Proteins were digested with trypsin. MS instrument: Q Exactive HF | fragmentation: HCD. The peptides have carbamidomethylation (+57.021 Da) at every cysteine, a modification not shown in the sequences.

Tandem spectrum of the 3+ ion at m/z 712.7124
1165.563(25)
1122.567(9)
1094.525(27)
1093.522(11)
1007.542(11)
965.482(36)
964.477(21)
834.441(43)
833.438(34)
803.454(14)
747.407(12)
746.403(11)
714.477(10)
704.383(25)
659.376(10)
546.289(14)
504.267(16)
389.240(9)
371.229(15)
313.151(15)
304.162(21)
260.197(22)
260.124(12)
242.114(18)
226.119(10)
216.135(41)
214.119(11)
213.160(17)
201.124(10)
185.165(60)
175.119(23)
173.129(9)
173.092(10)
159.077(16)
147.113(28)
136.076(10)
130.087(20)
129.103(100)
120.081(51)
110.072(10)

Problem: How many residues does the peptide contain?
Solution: Its length is 19 residues.

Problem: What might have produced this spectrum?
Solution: IVSKIDDDKDGFVTVDELK
Reliability: confident, 99%
Not ruled out: none

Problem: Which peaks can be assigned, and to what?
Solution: 120.081 Imm-F, 129.103 y1-H2O+, 130.087 y1-NH3+, 147.113 y1+, 185.165 a2+, 213.160 b2+, 260.197 y2+, 371.229 y3-H2O+, 389.240 y3+, 504.267 y4+, 704.383 y6+, 803.454 y7+, 1007.542 y9+, 1122.567 y10+